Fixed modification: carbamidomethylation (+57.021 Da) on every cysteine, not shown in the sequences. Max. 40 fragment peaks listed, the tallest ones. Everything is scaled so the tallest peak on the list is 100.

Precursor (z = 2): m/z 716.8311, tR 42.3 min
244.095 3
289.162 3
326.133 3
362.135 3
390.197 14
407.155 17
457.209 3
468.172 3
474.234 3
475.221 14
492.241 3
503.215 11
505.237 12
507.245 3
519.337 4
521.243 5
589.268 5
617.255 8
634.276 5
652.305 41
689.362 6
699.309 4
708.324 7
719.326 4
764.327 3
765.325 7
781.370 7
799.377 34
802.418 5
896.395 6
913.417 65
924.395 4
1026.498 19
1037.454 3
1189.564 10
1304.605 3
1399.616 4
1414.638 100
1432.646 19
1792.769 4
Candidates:
1) QDYINFFDTNR [99%]
Modified residues: none
Chemical formula: C64H89N17O21
Monoisotopic mass: 1431.6419 Da
Precursor error: +4.0 ppm
Explained intensity: 58%
Protein's organism: Flavobacterium johnsoniae
Precursor neutral mass: 1431.648 Da
Assignments: y2 +NR (289.162); y4 +DT (505.237); y5 +F (652.305); y6 +F (799.377); y7 +N (913.417); y7^2 (457.209); y8 +I (1026.498); y9 +Y (1189.564); y10 +D (1304.605); b2 +QD (244.095); b3 +Y (407.155); b5 +IN (634.276); y6-18 (781.370); y7-17 (896.395); b4-17 (503.215); b5-17 (617.255); b6-17 (764.327); precursor-17^2 (708.324); precursor (1432.646)

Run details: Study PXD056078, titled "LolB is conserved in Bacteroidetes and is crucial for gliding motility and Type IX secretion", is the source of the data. Sample species: Flavobacterium johnsoniae. Cleaved with trypsin. MS/MS acquired on timsTOF Pro.